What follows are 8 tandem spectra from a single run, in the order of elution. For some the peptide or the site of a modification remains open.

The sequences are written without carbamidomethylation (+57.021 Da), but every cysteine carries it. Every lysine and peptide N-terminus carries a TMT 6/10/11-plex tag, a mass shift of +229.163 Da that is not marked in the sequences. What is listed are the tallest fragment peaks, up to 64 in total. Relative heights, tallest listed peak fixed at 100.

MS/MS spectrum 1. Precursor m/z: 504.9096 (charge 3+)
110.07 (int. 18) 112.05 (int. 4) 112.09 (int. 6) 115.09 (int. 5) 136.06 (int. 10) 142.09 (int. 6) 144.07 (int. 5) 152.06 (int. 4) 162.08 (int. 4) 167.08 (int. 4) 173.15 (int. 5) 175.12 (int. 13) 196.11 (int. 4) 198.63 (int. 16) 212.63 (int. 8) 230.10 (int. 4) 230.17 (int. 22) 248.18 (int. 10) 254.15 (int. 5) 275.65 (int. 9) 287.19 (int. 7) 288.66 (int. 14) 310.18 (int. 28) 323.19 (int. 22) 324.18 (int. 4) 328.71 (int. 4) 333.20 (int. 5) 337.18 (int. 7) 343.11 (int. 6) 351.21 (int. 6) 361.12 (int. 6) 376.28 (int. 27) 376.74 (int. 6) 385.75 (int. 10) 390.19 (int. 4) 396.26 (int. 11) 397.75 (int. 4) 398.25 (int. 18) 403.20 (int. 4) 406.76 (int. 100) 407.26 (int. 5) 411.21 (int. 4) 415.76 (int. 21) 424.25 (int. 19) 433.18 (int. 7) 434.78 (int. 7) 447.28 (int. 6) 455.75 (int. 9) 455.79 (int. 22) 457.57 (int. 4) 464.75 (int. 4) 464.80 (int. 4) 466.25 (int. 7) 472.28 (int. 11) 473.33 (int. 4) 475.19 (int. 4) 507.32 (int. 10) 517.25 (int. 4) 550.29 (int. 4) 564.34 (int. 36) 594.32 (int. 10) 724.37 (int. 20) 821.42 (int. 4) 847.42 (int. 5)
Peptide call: GHT(ph)SPCGMK
Match probability: 70%
Close rivals: GHTS(ph)PCGMK (confidence 25%)
Localization is not certain.
From protein: Sodium-driven chloride bicarbonate exchanger (Slc4a10, Q5DTL9)
Organism: Mus musculus
Ion assignments (top candidate):
110.07  Imm-H
212.63  b2^2
230.17  cleaved tag
254.15  b3-98^2
287.19  b1
376.28  y1
396.26  a2
411.21  y5^2
424.25  b2
475.19  b6^2
507.32  y2
564.34  y3
594.32  b4-98
724.37  y4
821.42  y5

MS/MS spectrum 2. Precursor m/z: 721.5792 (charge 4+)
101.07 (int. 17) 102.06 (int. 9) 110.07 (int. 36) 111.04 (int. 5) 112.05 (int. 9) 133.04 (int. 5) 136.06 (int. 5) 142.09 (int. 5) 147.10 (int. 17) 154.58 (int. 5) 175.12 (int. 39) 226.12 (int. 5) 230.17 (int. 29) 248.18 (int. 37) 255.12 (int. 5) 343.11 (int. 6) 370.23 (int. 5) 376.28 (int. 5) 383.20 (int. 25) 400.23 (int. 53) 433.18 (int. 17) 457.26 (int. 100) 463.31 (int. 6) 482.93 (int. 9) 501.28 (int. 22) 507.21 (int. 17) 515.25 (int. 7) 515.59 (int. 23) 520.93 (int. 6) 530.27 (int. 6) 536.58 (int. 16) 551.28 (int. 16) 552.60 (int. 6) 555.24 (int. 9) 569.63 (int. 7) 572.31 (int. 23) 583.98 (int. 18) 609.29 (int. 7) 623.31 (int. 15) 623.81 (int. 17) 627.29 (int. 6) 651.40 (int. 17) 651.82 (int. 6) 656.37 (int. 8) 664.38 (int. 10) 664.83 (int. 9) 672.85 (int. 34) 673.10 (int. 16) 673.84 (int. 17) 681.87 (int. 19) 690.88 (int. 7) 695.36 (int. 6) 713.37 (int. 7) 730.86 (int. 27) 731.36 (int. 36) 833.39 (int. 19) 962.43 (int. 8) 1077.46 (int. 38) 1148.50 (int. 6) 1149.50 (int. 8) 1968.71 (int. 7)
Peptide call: SGT(ph)PPRPGSVTNM(ox)QADECTATPQR
Match probability: 65%
Close rivals: S(ph)GTPPRPGSVTNM(ox)QADECTATPQR (confidence 30%)
Localization is not certain.
From protein: Serine/arginine repetitive matrix protein 2 (Srrm2, Q8BTI8)
Organism: Mus musculus
Ion assignments (top candidate):
101.07  Imm-Q
102.06  Imm-E
133.04  Imm-C(cam)
175.12  y1
226.12  int PQ
230.17  cleaved tag
383.20  y3-17
400.23  y3
457.26  b3-98
501.28  y4
530.27  b8^2
555.24  b3
572.31  y5
623.31  b10^2
623.81  b10^2 13C
664.83  b11-18^2
673.84  b11^2
681.87  b12-98^2
730.86  b12^2
731.36  b12^2 13C
833.39  y7
962.43  y8
1077.46  y9
1148.50  y10
1149.50  y10 13C

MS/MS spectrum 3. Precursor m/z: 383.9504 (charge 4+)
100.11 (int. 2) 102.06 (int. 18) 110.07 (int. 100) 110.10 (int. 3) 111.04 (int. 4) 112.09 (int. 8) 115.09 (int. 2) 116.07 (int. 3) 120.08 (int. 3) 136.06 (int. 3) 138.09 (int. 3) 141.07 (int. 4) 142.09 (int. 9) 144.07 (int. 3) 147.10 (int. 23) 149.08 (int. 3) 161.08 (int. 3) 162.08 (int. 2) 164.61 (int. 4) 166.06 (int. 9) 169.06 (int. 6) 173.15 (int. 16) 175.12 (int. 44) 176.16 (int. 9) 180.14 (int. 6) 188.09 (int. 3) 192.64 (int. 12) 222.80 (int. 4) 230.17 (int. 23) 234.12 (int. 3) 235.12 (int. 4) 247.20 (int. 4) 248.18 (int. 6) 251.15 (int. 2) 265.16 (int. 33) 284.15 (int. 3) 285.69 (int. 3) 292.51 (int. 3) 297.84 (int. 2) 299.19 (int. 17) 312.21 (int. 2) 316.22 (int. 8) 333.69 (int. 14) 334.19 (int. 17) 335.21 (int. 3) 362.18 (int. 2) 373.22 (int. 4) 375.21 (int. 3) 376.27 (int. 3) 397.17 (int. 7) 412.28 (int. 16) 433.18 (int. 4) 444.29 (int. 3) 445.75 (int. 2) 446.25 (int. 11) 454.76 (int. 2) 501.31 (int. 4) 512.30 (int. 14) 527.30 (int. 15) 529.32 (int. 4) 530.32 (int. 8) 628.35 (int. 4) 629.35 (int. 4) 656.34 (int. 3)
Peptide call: S(ph)LDEIHPTRR
Match probability: 99%
Close rivals: none found
Mods: phosphorylation on S1
Calculated monoisotopic mass: 1531.7711 Da
Share of listed intensity explained: 55%
From protein: Regulating synaptic membrane exocytosis protein 1 (Rims1, Q99NE5)
Organism: Mus musculus
Order not fixed by the main ion series: L2-D3, E4-I5, P7-R9
Ion assignments:
102.06  Imm-E
110.07  Imm-H
112.09  Imm-R-17
175.12  y1
222.80  y5^3
230.17  cleaved tag
235.12  int HP
251.15  int IH
265.16  y4^2
333.69  y5^2
397.17  b1
412.28  b2-98
445.75  y7-18^2
454.76  y7^2
512.30  y4-17
527.30  b3-98
529.32  y4
656.34  b4-98

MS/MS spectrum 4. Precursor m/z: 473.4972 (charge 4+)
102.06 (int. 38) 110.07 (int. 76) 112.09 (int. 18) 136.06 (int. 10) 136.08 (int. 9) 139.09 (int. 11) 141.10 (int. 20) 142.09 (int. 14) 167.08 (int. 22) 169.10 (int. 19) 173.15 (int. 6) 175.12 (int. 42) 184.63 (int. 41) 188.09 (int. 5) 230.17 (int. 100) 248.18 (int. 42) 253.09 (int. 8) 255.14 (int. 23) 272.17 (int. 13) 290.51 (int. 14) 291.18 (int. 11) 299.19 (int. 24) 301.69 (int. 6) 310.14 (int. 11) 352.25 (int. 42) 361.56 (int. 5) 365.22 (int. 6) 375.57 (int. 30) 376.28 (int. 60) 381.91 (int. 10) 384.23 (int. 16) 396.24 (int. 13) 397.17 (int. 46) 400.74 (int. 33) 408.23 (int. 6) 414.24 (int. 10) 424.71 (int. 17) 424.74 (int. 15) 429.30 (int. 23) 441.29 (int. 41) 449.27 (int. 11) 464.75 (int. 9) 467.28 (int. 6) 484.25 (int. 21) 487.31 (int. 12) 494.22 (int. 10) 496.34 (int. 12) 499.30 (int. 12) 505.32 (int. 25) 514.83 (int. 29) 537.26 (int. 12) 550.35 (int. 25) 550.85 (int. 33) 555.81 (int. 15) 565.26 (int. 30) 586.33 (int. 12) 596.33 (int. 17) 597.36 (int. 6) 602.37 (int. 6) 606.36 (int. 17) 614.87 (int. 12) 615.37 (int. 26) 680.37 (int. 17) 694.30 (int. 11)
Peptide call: S(ph)PAEAKS(ph)PEK
Match probability: 99%
Close rivals: none found
Mods: phosphorylation on S1 and phosphorylation on S7
Calculated monoisotopic mass: 1889.9509 Da
Share of listed intensity explained: 37%
From protein: Neurofilament heavy polypeptide (Nefh, P19246)
Organism: Mus musculus
Order not fixed by the main ion series: A5-S7
Ion assignments:
102.06  Imm-E
230.17  cleaved tag
301.69  y3^2
376.28  y1
396.24  b2-98
397.17  b1
467.28  b3-98
487.31  y2-18
494.22  b2
505.32  y2
514.83  y5-98^2
537.26  a3
550.35  y6-98^2
550.85  y6-98^2 13C
565.26  b3
596.33  b4-98
602.37  y3
614.87  y7-98^2
694.30  b4

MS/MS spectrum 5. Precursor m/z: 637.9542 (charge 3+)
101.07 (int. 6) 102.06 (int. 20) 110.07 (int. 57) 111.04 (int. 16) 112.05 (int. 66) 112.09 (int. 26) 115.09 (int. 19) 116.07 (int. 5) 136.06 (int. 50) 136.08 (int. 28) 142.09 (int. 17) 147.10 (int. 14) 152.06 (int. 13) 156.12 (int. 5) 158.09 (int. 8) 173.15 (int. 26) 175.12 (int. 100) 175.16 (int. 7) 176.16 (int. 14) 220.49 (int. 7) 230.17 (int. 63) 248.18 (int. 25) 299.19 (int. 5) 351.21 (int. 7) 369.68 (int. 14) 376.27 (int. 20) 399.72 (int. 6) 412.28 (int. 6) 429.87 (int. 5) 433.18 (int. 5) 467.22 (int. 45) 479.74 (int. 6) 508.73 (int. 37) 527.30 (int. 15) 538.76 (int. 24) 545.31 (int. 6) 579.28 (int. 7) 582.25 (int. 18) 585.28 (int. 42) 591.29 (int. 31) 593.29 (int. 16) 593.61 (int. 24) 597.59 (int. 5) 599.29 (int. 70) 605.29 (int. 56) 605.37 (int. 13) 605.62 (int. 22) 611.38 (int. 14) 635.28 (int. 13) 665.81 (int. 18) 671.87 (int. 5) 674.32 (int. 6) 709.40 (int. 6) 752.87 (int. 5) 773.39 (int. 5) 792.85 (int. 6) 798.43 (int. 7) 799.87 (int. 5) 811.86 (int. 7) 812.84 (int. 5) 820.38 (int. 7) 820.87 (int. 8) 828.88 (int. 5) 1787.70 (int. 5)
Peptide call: S(ph)IDRDYDRDYER
Match probability: 99%
Close rivals: none found
Mods: phosphorylation on S1
Calculated monoisotopic mass: 1910.8363 Da
Share of listed intensity explained: 41%
From protein: Tight junction protein 2 (Tjp2, Q9Z0U1)
Organism: Mus musculus
Order not fixed by the main ion series: S1-D5, Y6-D7, Y10-E11
Ion assignments:
102.06  Imm-E
112.09  Imm-R-17
136.08  Imm-Y
158.09  y1-17
175.12  y1
230.17  cleaved tag
369.68  y5^2
399.72  b5-98^2
412.28  b2-98
467.22  y3
508.73  y7^2
527.30  b3-98
538.76  b7-98^2
582.25  y4
605.29  precursor-98^3
635.28  y9-18^2
674.32  b9-98^2
798.43  b5-98
820.38  b11-98^2

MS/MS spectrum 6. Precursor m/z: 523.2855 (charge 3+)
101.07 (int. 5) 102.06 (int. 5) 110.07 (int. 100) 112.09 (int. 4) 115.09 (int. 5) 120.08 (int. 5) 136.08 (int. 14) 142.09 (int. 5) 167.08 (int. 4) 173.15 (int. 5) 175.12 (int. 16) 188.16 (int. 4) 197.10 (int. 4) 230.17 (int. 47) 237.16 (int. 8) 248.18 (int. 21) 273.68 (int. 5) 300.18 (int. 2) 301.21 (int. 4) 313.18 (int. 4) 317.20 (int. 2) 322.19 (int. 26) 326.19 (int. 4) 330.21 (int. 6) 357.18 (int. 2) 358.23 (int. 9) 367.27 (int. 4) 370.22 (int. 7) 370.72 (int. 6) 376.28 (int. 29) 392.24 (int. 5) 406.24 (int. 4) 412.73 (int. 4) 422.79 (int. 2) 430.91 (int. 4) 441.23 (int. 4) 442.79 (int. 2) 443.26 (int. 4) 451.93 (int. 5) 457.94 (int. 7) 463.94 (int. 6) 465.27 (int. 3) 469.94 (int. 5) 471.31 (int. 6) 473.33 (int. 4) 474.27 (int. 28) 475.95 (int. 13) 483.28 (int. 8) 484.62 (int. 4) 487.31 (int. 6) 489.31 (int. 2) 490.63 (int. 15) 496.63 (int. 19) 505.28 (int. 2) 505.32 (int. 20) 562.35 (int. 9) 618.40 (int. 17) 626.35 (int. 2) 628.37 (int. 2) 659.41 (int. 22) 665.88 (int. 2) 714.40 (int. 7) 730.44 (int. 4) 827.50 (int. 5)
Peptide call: SRTS(ph)PAPWK
Match probability: 80%
Close rivals: SRT(ph)SPAPWK (confidence 15%)
Localization is not certain.
From protein: Serine/arginine repetitive matrix protein 2 (Srrm2, Q8BTI8)
Organism: Mus musculus
Ion assignments (top candidate):
112.09  Imm-R-17
230.17  cleaved tag
237.16  b2^2
317.20  b1
322.19  b4-98^2
330.21  y3^2
370.72  b5-98^2
376.28  y1
406.24  b6-98^2
490.63  precursor-98^3
562.35  y2
659.41  y3
730.44  y4
827.50  y5

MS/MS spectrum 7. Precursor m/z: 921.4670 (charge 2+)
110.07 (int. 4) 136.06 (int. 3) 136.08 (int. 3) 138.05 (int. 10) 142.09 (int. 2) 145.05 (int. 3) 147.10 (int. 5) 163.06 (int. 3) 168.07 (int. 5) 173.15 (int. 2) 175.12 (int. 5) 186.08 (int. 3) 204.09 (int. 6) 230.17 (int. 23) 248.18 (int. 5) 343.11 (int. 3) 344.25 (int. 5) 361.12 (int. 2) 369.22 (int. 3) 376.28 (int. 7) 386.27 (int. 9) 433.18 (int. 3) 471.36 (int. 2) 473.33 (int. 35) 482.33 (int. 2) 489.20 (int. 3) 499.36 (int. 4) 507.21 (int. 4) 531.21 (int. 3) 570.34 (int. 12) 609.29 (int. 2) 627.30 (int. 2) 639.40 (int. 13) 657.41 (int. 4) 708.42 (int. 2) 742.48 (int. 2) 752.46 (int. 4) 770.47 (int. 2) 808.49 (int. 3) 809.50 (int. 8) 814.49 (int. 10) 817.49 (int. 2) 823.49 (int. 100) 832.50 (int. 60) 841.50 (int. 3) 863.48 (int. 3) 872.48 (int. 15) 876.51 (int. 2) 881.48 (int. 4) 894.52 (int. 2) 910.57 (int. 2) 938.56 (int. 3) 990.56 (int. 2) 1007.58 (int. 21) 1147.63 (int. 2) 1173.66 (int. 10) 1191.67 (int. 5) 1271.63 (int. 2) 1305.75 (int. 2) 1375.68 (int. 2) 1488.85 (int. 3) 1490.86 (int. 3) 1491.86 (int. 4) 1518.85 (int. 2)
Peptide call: RLPSSPAS(ph)PS(ph)PK
Match probability: 90%
Close rivals: none found
Mods: phosphorylation on S8 and phosphorylation on S10
Calculated monoisotopic mass: 1840.9255 Da
Share of listed intensity explained: 30%
From protein: Band 4.1-like protein 1 (Epb41l1, Q9Z2H5)
Organism: Mus musculus
Order not fixed by the main ion series: P3-S5, P6-A7, S8-S10
Ion assignments:
230.17  cleaved tag
376.28  y1
386.27  b1
471.36  a2
473.33  y2
482.33  b2-17
499.36  b2
639.40  y4-98
742.48  a5
752.46  b5-18
770.47  b5
872.48  precursor-98^2
910.57  a7
938.56  b7
1007.58  b8-98
1271.63  b10-98

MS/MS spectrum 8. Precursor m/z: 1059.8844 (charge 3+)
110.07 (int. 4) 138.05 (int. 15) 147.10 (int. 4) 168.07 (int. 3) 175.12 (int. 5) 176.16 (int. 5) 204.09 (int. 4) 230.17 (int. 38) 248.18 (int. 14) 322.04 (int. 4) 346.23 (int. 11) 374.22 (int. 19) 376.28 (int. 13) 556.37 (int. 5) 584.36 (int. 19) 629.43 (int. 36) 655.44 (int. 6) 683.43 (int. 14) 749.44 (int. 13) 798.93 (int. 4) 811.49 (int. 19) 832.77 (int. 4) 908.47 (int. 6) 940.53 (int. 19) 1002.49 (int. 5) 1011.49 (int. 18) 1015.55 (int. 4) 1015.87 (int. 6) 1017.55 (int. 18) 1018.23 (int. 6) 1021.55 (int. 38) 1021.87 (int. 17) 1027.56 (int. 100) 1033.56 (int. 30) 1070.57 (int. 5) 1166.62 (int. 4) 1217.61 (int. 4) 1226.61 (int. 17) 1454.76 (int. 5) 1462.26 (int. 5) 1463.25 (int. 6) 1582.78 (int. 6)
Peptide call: GSPIVQEPEEASEPKEESS(ph)PRK
Match probability: 85%
Close rivals: none found
Mods: phosphorylation on S19
Calculated monoisotopic mass: 3176.6211 Da
Share of listed intensity explained: 39%
From protein: Ankyrin-2 (Ank2, Q8C8R3)
Organism: Mus musculus
Order not fixed by the main ion series: G1-S2, P3-I4, P8-E9, E10-E13, P14-S19, P20-R21
Ion assignments:
230.17  cleaved tag
346.23  a2
374.22  b2
376.28  y1
556.37  a4
584.36  b4
629.43  y3
655.44  a5
683.43  b5
749.44  y9-98^2
811.49  b6
940.53  b7
1070.57  y15-98^2
1166.62  b9
1582.78  b13

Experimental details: The sample was sourced from Mus musculus. Sample details: method: TMT labelled, phosphopeptide enrichment, LC-MS/MS. Proteins were proteolysed with trypsin. The peptide ions were fragmented by HCD.